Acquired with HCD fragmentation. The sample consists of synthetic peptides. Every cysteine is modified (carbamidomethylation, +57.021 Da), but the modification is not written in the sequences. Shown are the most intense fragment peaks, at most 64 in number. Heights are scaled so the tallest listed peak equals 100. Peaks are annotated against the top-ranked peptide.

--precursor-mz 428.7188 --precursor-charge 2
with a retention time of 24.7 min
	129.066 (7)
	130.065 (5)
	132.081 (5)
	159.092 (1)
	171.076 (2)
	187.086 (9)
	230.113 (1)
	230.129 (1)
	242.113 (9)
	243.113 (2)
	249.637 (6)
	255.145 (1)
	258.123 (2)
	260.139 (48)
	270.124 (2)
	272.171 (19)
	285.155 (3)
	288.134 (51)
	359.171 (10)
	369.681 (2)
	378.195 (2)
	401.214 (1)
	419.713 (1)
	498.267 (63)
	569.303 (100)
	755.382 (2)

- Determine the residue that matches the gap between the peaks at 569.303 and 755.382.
  Subtraction gives 186.079, which matches the residue mass of tryptophan (W) (186.079).

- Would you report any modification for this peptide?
  No, none.

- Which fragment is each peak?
  y2 272.17 | y3 401.21 | y4 498.27 | y4^2 249.64 | y5 569.30 | y5^2 285.16 | y6 755.38 | y6^2 378.20 | b2 288.13 | b3 359.17 | y2-NH3 255.15 | y6-NH3^2 369.68 | b2-H2O 270.12 | a2 260.14 | precursor-H2O^2 419.71 | int(WA-CO) 230.13 | int(WA) 258.12 | imm(W) 159.09

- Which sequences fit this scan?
  TWAPEPR
Conf.: almost certain, 99%

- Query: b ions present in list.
  b2 and b3.

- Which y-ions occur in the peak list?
  y2, y3, y4, y5 and y6.

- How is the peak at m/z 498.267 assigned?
  m/z 498.267 is identified as y4, representing the last 4 residues (PEPR), charge 1+.

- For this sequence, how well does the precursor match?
  From the calculated m/z, 428.7192, an error of -1.0 ppm follows.